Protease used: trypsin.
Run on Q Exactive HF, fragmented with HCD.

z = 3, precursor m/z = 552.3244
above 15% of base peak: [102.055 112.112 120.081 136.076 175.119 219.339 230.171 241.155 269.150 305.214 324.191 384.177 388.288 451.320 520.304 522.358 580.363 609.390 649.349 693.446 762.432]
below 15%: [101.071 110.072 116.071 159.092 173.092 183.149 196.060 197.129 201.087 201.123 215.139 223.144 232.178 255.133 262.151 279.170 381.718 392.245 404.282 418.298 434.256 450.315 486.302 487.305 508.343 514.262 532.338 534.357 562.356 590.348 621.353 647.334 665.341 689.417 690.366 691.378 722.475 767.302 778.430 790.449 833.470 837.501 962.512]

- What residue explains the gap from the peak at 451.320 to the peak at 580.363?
  A difference of 129.043 is observed; it matches glutamate (E), residue mass 129.043.

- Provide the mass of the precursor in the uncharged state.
  By the relation M = (m/z − 1.00728) × 3, M is 1653.951 Da.

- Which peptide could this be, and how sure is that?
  {"[TMTpro]-SQELAELEK[TMTpro]": "almost certain, 99%"}

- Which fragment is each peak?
  101.07 imm. Q; 102.06 imm. E; 305.21 whole tag; 392.25 b(1); 451.32 y(1); 520.30 b(2); 562.36 y(2)-H2O; 580.36 y(2); 621.35 a(3); 649.35 b(3); 693.45 y(3); 762.43 b(4); 833.47 b(5); 962.51 b(6)

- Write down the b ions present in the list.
  b1, b2, b3, b4, b5 and b6.